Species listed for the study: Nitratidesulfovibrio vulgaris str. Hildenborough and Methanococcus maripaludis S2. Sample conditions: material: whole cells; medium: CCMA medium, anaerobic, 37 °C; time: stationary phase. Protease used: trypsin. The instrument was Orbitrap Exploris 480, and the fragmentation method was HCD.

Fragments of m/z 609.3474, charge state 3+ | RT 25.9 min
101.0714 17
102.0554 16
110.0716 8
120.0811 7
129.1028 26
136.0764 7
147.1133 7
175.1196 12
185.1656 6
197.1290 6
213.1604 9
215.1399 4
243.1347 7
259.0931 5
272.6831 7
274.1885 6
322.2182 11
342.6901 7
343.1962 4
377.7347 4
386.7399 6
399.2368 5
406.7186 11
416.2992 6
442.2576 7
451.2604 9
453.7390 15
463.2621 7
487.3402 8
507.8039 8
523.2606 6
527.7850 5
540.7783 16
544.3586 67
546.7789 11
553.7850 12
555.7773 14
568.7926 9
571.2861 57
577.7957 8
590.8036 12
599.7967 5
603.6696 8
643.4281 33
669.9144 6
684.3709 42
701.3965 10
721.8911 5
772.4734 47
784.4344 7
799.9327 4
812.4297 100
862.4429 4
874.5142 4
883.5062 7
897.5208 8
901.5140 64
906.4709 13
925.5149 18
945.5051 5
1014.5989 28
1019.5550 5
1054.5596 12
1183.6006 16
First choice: RLEGDLQIEEVGAKLR (almost certain, 99%)
Molecular formula: C78H136N24O26
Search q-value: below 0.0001
Species: Methanococcus maripaludis
Measured neutral mass: 1825.020 Da
Peak labels: 812.4297 is b(7), 544.3586 is y(5), 901.5140 is y(8), 571.2861 is b(5), 772.4734 is y(7), 684.3709 is b(6), 643.4281 is y(6), 1014.5989 is y(9), 925.5149 is b(8), 101.0714 is imm Q, 102.0554 is imm E, 1183.6006 is b(10), 175.1196 is y(1), 1054.5596 is b(9), 406.7186 is b(7)^2, 322.2182 is y(6)^2, 451.2604 is y(8)^2, 487.3402 is y(4), 507.8039 is y(9)^2, 897.5208 is a(8), 603.6696 is precursor-17^3, 883.5062 is y(8)-18, 243.1347 is int LE, 272.6831 is y(5)^2, 463.2621 is b(8)^2, 342.6901 is b(6)^2, 442.2576 is y(8)-18^2, 784.4344 is a(7), 386.7399 is y(7)^2, 416.2992 is y(3), 527.7850 is b(9)^2, 259.0931 is int EE, 399.2368 is b(3), 377.7347 is y(7)-18^2, 215.1399 is int LE-28